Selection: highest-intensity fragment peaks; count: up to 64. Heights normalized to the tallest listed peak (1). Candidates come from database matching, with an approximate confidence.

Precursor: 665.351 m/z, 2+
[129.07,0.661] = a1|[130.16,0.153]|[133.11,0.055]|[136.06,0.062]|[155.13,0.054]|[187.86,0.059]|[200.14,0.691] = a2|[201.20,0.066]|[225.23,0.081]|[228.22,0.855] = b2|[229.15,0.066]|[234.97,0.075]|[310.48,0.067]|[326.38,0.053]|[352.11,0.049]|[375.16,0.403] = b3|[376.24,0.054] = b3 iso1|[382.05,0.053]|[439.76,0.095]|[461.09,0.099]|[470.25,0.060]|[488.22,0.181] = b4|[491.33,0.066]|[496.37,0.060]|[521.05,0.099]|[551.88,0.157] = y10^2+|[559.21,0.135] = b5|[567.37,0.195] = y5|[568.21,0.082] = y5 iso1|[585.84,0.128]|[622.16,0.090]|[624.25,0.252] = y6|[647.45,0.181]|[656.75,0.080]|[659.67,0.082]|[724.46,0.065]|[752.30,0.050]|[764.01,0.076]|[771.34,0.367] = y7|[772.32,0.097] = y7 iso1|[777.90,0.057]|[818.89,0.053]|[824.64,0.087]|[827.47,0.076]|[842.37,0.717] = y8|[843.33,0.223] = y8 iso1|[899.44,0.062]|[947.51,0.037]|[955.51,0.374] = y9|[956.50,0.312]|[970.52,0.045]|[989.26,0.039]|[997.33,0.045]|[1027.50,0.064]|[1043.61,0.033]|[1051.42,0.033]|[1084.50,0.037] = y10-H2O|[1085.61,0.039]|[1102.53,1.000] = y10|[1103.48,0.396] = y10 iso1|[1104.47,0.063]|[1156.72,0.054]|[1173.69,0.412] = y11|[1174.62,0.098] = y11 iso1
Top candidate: [Carbamidomethyl]-VAFIAFGPHEGK
Match confidence: 0.80

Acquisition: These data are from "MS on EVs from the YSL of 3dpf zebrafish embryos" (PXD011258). The sample was taken from Danio rerio. Embryos dissociated with collagenase I; exosomes isolated from supernatant by ultracentrifugation; GFP-trap enrichment; nanoLC C18 100 min gradient on Orbitrap Fusion, HCD with ion trap MS2. The sample: material: extracellular vesicles. The protein sample was treated with trypsin for digestion. MS instrument: LTQ Orbitrap | fragmentation: HCD. Fragment m/z values are accurate only to about 0.5.